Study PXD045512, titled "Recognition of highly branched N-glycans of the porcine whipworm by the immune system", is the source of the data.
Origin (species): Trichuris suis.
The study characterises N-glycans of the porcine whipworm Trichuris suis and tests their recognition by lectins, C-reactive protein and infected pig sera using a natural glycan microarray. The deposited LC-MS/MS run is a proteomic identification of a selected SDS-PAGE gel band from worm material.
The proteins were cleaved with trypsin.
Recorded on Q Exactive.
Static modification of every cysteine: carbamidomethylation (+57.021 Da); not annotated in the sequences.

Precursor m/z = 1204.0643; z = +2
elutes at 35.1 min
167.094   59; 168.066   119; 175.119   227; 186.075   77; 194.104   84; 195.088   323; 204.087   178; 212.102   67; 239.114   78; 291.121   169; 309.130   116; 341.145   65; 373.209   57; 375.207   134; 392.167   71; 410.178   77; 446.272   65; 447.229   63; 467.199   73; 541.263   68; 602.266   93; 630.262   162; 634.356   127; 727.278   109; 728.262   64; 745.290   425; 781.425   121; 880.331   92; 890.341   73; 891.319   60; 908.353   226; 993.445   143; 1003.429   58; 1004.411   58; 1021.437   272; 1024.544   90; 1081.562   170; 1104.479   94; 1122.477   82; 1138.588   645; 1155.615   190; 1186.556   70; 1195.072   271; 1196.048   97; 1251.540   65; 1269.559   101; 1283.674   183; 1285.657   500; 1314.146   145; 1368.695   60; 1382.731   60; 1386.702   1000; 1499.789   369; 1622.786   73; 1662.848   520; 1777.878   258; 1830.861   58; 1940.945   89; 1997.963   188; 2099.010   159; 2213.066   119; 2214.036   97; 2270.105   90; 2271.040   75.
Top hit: HGNTGYDYITFGGGSVFSTSAIR
Probability: 99%
Modified residues: none; Chemical formula: C107H155N29O35; Calculated monoisotopic mass: 2406.1240 Da; Matched intensity: 79%; Source protein: Fringe-like glycosyltransferase domain-containing protein (M513_05571, A0A085M8V9); Residues: 728-750; Protein's organism: Trichuris suis; Neutral mass: 2406.114 Da; Order not fixed by the main ion series: H1-G2, G14-V16, S18-T19, S20-I22
Peaks accounted for:
m/z 1386.702: y14+
m/z 1138.588: y12+
m/z 1662.848: y16+
m/z 1285.657: y13+
m/z 745.290: b7+
m/z 1499.789: y15+
m/z 195.088: b2+
m/z 1021.437: b9+
m/z 1195.072: parent-H2O++
m/z 1777.878: y17+
m/z 175.119: y1+
m/z 908.353: b8+
m/z 1997.963: y19+
m/z 1081.562: y11+
m/z 291.121: b3-H2O+
m/z 630.262: b6+
m/z 2099.010: y20+
m/z 993.445: a9+
m/z 634.356: y6+
m/z 781.425: y7+
m/z 2213.066: y21+
m/z 309.130: b3+
m/z 727.278: b7-H2O+
m/z 1269.559: b11+
m/z 1104.479: b10-H2O+
m/z 602.266: a6+
m/z 1024.544: y10+
m/z 1940.945: y18+
m/z 1122.477: b10+
m/z 410.178: b4+
m/z 890.341: b8-H2O+
m/z 467.199: b5+
m/z 392.167: b4-H2O+
m/z 446.272: y4+
m/z 1251.540: b11-H2O+
m/z 728.262: b7-NH3+
m/z 1368.695: y14-H2O+
m/z 891.319: b8-NH3+
m/z 167.094: a2+
m/z 1003.429: b9-H2O+
m/z 1004.411: b9-NH3+
m/z 373.209: int TSAI